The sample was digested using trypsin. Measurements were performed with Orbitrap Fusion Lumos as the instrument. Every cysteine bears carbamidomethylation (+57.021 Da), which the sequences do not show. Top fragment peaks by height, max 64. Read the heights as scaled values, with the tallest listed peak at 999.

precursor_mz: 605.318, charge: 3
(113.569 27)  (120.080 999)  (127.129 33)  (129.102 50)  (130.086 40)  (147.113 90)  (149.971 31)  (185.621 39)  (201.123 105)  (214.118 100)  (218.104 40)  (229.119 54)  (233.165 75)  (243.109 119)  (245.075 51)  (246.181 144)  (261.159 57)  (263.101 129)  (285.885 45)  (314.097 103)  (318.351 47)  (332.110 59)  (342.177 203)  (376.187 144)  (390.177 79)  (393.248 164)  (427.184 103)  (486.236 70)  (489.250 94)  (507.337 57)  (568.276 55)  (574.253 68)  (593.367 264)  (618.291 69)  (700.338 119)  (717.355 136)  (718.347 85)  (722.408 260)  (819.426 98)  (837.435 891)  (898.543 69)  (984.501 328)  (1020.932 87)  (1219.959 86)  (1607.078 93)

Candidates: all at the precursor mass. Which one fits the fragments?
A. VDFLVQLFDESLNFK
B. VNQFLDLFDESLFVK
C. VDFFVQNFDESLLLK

B = VNQFLDLFDESLFVK. Count the b and y ions that match: 2 for A, 11 for B and 1 for C.

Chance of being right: 99%
Fragment assignments:
* 147.113 = y1
* 246.181 = y2
* 393.248 = y3
* 593.367 = y5
* 722.408 = y6
* 837.435 = y7
* 984.501 = y8
* 214.118 = b2
* 342.177 = b3
* 489.250 = b4
* 717.355 = b6
* 129.102 = y1-H2O
* 130.086 = y1-NH3
* 819.426 = y7-H2O
* 700.338 = b6-NH3
* 201.123 = int. SL
* 229.119 = int. LD
* 233.165 = int. FL-CO
* 243.109 = int. NQ
* 245.075 = int. DE
* 261.159 = int. FL
* 263.101 = int. FD
* 314.097 = int. DES-H2O
* 332.110 = int. DES
* 376.187 = int. FLD
* 390.177 = int. NQF
* 120.080 = immonium F